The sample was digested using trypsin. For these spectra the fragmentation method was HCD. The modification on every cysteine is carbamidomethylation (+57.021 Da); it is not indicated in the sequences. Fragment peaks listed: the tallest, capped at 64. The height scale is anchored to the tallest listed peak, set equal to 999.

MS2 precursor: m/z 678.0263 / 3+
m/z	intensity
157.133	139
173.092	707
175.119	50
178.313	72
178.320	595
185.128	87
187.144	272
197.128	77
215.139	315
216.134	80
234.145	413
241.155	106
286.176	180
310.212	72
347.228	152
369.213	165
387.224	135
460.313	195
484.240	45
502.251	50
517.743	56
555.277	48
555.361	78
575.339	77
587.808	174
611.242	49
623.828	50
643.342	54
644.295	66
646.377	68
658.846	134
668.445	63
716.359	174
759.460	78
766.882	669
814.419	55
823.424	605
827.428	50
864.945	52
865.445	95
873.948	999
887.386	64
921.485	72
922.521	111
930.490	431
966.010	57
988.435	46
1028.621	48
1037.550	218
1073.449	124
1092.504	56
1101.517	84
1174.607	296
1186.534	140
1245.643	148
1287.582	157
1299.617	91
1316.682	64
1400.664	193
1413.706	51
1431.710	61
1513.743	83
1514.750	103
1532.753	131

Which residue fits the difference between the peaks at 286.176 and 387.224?
A difference of 101.048 is observed; it matches threonine (T), residue mass 101.048.

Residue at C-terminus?
K = lysine.

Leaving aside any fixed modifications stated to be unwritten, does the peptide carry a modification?
No, none to report.

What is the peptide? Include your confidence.
TAITITDAAHDYLADLLSK (prob. 99%)

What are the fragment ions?
234.145 = y2 +SK | 347.228 = y3 +L | 460.313 = y4 +L | 575.339 = y5 +D | 646.377 = y6 +A | 759.460 = y7 +L | 922.521 = y8 +Y | 1037.550 = y9 +D | 1174.607 = y10 +H | 587.808 = y10(2+) | 1245.643 = y11 +A | 1316.682 = y12 +A | 658.846 = y12(2+) | 1431.710 = y13 +D | 716.359 = y13(2+) | 1532.753 = y14 +T | 766.882 = y14(2+) | 823.424 = y15(2+) +I | 873.948 = y16(2+) +T | 930.490 = y17(2+) +I | 966.010 = y18(2+) +A | 173.092 = b2 +TA | 286.176 = b3 +I | 387.224 = b4 +T | 216.134 = y2-H2O | 1413.706 = y13-H2O | 1514.750 = y14-H2O | 814.419 = y15-H2O(2+) | 864.945 = y16-H2O(2+) | 921.485 = y17-H2O(2+) | 369.213 = b4-H2O | 157.133 = AI-CO internal | 185.128 = AI internal | 187.144 = IT-CO internal | 197.128 = IT-H2O internal | 215.139 = IT internal | 865.445 = y16-H2O(2+) isotope